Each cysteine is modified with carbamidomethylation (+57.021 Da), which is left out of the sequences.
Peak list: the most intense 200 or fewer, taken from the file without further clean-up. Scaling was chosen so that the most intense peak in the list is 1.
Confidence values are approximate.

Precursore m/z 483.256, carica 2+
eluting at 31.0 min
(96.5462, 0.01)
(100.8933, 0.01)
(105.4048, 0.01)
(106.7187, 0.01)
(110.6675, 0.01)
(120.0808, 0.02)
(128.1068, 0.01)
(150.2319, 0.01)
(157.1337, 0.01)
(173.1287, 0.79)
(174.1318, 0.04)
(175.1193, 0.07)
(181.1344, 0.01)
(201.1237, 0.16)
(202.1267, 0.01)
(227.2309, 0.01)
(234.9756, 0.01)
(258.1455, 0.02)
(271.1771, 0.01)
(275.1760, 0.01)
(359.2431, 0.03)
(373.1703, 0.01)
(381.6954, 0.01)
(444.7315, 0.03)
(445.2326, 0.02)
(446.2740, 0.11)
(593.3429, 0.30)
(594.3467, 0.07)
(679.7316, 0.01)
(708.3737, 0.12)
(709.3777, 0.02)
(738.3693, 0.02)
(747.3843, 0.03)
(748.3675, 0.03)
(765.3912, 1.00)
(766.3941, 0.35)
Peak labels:
* 175.1193 = y1 +R
* 359.2431 = y3 +AL
* 446.2740 = y4 +S
* 593.3429 = y5 +F
* 708.3737 = y6 +D
* 765.3912 = y7 +G
* 201.1237 = b2 +SL
* 258.1455 = b3 +G
* 373.1703 = b4 +D
* 271.1771 = y2-NH3
* 747.3843 = y7-H2O
* 748.3675 = y7-NH3
* 173.1287 = a2
* 120.0808 = Imm-F
* 174.1318 = a2 13C
* 202.1267 = b2 13C
* 594.3467 = y5 13C
* 709.3777 = y6 13C
* 766.3941 = y7 13C
Top candidate: SLGDFSALR (secure)
Modifications: none; Calculated mass: 964.4978 Da; Organism: Ferrimicrobium acidiphilum

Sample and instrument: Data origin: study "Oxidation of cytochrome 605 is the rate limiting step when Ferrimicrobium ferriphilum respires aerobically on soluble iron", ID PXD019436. organism=Ferrimicrobium acidiphilum DSM 19497. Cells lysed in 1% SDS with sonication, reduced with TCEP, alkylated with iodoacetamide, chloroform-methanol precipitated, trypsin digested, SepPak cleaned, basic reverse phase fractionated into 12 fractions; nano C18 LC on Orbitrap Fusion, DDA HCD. Experimental condition: strain: DSM 19497; material: cells. The protease used was trypsin. MS instrument: Orbitrap Fusion | fragmentation: HCD.